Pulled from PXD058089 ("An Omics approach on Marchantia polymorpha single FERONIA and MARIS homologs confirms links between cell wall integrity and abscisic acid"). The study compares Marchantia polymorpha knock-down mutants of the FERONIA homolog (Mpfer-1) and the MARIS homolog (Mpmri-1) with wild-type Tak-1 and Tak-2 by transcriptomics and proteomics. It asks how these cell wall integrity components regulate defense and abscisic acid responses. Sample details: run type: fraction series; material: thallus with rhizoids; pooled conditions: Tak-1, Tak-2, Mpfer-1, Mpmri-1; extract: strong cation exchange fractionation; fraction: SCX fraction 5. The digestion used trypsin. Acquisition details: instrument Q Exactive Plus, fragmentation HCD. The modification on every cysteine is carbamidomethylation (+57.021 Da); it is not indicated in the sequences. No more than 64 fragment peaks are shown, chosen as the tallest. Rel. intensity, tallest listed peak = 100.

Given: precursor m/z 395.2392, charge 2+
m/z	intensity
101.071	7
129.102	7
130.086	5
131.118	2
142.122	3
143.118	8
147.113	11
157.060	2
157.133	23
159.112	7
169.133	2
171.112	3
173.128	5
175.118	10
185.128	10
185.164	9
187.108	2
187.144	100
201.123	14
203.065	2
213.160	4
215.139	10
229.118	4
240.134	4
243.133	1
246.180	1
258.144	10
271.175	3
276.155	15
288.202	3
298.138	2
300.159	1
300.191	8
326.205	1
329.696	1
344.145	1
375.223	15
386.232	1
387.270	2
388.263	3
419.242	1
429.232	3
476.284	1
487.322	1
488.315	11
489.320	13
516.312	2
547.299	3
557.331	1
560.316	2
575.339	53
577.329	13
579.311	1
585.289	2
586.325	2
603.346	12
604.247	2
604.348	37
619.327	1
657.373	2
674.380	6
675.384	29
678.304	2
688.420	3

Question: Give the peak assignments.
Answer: 147.113 (y1), 276.155 (y2), 375.223 (y3), 575.339 (y5), 688.420 (y6), 215.139 (b2), 129.102 (y1-H2O), 130.086 (y1-NH3), 258.144 (y2-H2O), 557.331 (y5-H2O), 187.144 (a2), 386.232 (prec-H2O^2+), 173.128 (IS-CO internal), 185.164 (IV-CO internal), 201.123 (IS internal), 213.160 (IV internal), 229.118 (VE internal), 300.191 (SIV internal), 429.232 (SIVE internal)

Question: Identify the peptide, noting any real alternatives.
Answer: TISIVEK (secure)